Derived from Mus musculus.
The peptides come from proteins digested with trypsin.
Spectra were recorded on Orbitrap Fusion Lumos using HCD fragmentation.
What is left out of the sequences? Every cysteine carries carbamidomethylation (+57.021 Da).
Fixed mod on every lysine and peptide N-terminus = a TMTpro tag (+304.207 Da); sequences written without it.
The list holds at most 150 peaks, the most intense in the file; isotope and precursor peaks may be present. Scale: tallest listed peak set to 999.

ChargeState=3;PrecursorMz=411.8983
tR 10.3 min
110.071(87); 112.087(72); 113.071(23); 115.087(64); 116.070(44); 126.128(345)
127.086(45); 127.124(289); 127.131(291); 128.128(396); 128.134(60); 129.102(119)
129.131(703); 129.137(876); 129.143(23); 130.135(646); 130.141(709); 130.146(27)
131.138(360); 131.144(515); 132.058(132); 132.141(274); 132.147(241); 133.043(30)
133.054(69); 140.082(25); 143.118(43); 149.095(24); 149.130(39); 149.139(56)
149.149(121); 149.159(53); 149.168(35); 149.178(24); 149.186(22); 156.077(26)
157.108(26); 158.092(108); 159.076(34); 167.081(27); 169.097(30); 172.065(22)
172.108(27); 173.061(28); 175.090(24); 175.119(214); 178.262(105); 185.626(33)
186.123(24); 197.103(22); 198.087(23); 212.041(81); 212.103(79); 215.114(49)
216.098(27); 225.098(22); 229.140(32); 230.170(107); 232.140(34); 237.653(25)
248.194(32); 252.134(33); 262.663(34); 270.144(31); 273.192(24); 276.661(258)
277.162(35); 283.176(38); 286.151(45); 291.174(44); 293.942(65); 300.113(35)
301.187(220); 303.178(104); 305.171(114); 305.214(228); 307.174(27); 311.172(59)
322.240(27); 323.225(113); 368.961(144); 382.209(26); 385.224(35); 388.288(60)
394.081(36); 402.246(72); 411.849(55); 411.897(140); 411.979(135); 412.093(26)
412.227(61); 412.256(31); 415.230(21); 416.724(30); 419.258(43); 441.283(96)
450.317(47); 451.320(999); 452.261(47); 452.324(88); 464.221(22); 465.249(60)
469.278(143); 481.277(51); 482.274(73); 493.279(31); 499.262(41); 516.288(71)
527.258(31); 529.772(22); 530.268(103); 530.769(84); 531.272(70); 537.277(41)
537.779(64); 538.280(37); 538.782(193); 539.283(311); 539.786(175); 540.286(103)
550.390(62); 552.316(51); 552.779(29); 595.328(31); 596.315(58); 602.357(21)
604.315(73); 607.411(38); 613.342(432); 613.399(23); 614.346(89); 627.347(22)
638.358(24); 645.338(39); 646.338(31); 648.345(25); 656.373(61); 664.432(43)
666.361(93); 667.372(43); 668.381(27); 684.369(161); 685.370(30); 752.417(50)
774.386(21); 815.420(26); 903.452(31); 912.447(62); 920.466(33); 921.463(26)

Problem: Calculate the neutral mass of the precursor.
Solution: The neutral mass is 1232.673 Da, from (m/z − 1.00728) × 3.

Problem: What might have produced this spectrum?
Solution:
#1 CRPNVAGR: 99%

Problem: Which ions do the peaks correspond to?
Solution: 112.087 (imm R-NH3) | 126.128 (reporter) | 127.124 (reporter) | 127.131 (reporter) | 128.128 (reporter) | 128.134 (reporter) | 129.131 (reporter) | 129.137 (reporter) | 129.143 (reporter) | 130.135 (reporter) | 130.141 (reporter) | 130.146 (reporter) | 131.138 (reporter) | 131.144 (reporter) | 132.141 (reporter) | 132.147 (reporter) | 133.043 (imm C(cam)) | 157.108 (y1-H2O) | 158.092 (y1-NH3) | 175.119 (y1) | 215.114 (y2-NH3) | 232.140 (y2) | 286.151 (y3-NH3) | 303.178 (y3) | 305.214 (cleaved tag) | 307.174 (y6^2) | 311.172 (b2^2) | 382.209 (int. PNVA) | 385.224 (y7^2) | 402.246 (y4) | 411.897 (precursor^3) | 416.724 (b4^2) | 465.249 (b1) | 499.262 (y5-NH3) | 516.288 (y5) | 596.315 (y6-NH3) | 604.315 (b2-NH3) | 613.342 (y6) | 614.346 (y6 M+1) | 752.417 (y7-NH3) | 815.420 (b4-NH3)

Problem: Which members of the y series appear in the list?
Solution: y1, y2, y3, y4, y5, y6 and y7.

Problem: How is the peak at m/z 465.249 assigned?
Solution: The signal at m/z 465.249 is annotated b1: the first residue (C), charge 1+.

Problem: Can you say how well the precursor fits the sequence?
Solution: Theoretical m/z 411.8984; mass error -0.2 ppm.